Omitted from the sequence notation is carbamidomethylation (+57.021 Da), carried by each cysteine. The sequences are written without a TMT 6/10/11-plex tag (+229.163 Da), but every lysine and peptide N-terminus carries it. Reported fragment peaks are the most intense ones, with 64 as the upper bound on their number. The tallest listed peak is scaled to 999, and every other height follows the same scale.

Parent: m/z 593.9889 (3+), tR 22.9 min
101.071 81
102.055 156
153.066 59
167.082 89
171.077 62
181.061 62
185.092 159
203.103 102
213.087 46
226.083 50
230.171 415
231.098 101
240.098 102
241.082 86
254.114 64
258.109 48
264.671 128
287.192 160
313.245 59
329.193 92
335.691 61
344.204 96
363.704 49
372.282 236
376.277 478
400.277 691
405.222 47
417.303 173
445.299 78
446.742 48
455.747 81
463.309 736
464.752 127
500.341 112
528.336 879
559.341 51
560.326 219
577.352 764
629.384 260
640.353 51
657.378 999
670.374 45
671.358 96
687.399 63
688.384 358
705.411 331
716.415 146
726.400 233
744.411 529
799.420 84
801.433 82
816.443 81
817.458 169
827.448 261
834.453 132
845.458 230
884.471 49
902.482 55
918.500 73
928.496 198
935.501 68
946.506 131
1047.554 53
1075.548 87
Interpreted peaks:
y1 +K: 376.277
y2 +S: 463.309
y3 +N: 577.352
y4 +Q: 705.411
y5 +E: 834.453
y6 +T: 935.501
b1 +G: 287.192
b2 +I: 400.277
b3 +Q: 528.336
b4 +E: 657.378
b5 +S: 744.411
b6 +T: 845.458
b7 +T: 946.506
b8 +E: 1075.548
y2-H2O: 445.299
y3-H2O: 559.341
y3-NH3: 560.326
y4-H2O: 687.399
y4-NH3: 688.384
y4-H2O++: 344.204
y5-H2O: 816.443
b4-NH3: 640.353
b5-H2O: 726.400
b6-H2O: 827.448
b7-H2O: 928.496
a2: 372.282
a3: 500.341
a4: 629.384
a5: 716.415
a6: 817.458
a8: 1047.554
TT-H2O internal: 185.092
TT internal: 203.103
TE-H2O internal: 213.087
TE internal: 231.098
QE-H2O internal: 240.098
QE internal: 258.109
imm Q: 101.071
imm E: 102.055
tag ion: 230.171
Candidate: GIQESTTEQNSK
Assignment confidence: 99%
Other possibilities: none
Modified residues: only the fixed ones
Monoisotopic mass: 1778.9416 Da
Share of listed intensity explained: 85%

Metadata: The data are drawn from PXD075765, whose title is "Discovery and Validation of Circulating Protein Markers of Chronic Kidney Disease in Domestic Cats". Sample origin: Felis catus. Proteolysis was carried out with trypsin. Instrument: Orbitrap Fusion Lumos.